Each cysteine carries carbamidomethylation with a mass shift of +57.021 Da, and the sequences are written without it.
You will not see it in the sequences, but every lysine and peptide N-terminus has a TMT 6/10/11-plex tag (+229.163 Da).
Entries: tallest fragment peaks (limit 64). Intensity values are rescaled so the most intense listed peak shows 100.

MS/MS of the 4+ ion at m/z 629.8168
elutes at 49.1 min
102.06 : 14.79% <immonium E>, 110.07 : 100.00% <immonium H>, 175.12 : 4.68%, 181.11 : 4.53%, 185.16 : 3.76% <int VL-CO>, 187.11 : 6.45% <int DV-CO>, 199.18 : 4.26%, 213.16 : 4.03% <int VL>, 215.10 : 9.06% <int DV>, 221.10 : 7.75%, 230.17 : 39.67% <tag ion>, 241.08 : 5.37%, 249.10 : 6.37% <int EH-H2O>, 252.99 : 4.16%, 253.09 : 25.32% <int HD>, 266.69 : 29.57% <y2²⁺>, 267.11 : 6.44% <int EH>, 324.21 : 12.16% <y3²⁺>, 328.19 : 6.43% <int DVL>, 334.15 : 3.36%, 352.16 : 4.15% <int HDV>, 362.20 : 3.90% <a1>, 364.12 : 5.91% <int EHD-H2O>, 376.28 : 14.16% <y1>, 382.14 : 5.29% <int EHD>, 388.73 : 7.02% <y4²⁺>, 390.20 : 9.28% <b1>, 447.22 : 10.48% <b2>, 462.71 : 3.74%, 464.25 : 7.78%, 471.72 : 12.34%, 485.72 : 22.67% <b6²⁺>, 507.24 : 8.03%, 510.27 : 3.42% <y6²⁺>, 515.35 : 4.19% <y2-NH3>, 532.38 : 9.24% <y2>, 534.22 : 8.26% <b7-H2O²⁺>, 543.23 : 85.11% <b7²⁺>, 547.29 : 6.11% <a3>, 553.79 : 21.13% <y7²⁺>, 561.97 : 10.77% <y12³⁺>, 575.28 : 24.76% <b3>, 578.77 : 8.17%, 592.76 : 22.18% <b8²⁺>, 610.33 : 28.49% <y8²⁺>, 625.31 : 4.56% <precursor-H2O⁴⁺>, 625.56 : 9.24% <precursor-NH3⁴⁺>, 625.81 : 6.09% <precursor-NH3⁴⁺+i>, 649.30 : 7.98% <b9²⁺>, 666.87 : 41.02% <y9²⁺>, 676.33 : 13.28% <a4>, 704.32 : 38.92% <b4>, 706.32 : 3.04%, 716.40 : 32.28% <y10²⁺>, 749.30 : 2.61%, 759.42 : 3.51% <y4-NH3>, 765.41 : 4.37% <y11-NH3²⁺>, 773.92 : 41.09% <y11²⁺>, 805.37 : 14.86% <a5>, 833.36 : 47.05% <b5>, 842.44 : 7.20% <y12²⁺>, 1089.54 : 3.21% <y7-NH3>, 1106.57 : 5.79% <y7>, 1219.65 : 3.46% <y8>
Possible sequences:
1) CGQEEHDVLLSNEEDRK 0.99
Mods: only the fixed ones
Formula: C98[13C]8H172N28[15N]2O38S
Monoisotopic mass: 2515.2379 Da
Precursor mass error: +0.1 ppm
Bonds covered: 15 of 16
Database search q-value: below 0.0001
Protein's organism: Mus musculus
Neutral mass: 2515.238 Da
Residues the ladder does not order: N12-E13

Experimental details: Source organism: Mus musculus. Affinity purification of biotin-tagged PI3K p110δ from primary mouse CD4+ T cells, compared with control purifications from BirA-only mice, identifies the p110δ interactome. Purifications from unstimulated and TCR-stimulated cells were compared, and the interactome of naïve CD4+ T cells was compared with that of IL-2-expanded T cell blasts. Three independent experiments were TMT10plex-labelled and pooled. Sample details: material: CD4+ T cell blasts; extract: streptavidin affinity purification; mixed: p110δ-AviTag vs control pull-down, unstimulated vs TCR-stimulated. The protein sample was treated with trypsin for digestion. Recorded with HCD fragmentation (instrument: Q Exactive Plus).